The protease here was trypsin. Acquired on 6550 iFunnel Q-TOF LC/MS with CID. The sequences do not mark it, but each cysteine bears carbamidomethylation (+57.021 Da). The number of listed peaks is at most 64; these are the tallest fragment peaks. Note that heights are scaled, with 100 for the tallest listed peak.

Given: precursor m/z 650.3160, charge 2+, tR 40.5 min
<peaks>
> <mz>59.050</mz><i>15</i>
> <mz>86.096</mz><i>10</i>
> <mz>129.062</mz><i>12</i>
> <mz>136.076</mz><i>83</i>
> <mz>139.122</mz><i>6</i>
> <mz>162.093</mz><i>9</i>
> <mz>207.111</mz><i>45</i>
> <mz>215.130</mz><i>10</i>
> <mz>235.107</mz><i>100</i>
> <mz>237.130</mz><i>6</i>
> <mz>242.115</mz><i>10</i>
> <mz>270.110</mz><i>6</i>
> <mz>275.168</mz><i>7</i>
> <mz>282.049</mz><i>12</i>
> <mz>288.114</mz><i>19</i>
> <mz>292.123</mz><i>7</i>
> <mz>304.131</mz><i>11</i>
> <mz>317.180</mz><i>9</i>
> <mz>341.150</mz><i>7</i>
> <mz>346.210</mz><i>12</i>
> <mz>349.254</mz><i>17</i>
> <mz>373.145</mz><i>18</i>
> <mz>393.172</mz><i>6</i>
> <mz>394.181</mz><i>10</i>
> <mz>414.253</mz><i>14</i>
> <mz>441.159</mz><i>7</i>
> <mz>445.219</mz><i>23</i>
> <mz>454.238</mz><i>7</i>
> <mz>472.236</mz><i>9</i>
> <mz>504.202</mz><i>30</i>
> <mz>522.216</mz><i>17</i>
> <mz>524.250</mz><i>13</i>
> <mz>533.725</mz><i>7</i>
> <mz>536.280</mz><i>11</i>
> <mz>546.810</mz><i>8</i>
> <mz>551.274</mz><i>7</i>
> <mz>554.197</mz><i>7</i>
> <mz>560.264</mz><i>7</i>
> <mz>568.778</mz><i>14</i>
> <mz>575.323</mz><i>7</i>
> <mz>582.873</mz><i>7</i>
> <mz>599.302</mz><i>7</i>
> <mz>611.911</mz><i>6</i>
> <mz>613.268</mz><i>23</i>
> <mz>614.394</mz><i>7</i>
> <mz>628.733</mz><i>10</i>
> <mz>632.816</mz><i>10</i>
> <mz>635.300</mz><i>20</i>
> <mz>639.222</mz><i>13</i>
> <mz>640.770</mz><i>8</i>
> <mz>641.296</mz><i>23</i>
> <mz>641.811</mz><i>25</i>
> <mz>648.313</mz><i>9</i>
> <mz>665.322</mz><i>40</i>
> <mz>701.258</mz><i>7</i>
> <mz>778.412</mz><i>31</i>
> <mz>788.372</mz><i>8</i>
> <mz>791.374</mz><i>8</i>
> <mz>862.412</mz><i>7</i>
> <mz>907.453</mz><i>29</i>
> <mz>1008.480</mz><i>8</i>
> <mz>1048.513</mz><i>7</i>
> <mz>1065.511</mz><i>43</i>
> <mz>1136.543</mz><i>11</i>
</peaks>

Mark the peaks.
y(3)+ (275.168), y(5)+ (536.280), y(6)+ (665.322), y(7)+ (778.412), y(8)+ (907.453), y(8)++ (454.238), y(9)+ (1008.480), y(10)+ (1065.511), y(11)+ (1136.543), y(11)++ (568.778), b(2)+ (235.107), b(3)+ (292.123), b(4)+ (393.172), b(5)+ (522.216), b(6)+ (635.300), y(8)-H2O++ (445.219), y(10)-NH3+ (1048.513), y(10)-H2O++ (524.250), y(11)-NH3++ (560.264), b(5)-H2O+ (504.202), a(2)+ (207.111), prec-H2O++ (641.296), prec-NH3++ (641.811), imm(L/I) (86.096), imm(Y) (136.076)

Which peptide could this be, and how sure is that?
YAGTELEFNGAK - 0.99

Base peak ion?
The peak at m/z 235.107 belongs to b(2)+, i.e. the first 2 residues (YA), charge 1+.

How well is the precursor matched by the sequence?
A theoretical m/z of 650.3144 puts the error at +2.4 ppm.

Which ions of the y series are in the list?
y3, y5, y6, y7, y8, y9, y10 and y11.